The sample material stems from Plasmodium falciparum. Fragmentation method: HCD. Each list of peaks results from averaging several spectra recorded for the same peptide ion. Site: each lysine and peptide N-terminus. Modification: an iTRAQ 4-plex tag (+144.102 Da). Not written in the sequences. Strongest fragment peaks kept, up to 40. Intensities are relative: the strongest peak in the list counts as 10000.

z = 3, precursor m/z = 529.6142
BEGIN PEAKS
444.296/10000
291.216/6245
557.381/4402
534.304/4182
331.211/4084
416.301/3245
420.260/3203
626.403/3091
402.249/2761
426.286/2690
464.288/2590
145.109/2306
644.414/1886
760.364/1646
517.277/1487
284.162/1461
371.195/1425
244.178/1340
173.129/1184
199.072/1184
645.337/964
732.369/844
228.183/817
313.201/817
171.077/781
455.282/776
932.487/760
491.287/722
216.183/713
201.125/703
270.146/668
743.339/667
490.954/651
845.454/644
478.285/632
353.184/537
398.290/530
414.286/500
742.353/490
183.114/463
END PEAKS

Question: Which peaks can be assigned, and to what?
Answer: intact tag at 145.109, int(SI-CO) at 173.129, int(SI-H2O) at 183.114, int(SI) at 201.125, a1 at 216.183, b1 at 244.178, y1 at 291.216, b2-H2O at 313.201, b2 at 331.211, y2-H2O at 402.249, a3 at 416.301, y2 at 420.260, b3-H2O at 426.286, b3 at 444.296, y3-NH3 at 517.277, y3 at 534.304, b4 at 557.381, b5-H2O at 626.403, b5 at 644.414, y4-H2O at 645.337, y5-H3PO4 at 732.369, y6-H3PO4 at 845.454, y7-H3PO4 at 932.487

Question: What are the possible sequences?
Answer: VSILSLS[Phospho]ENEK - 0.98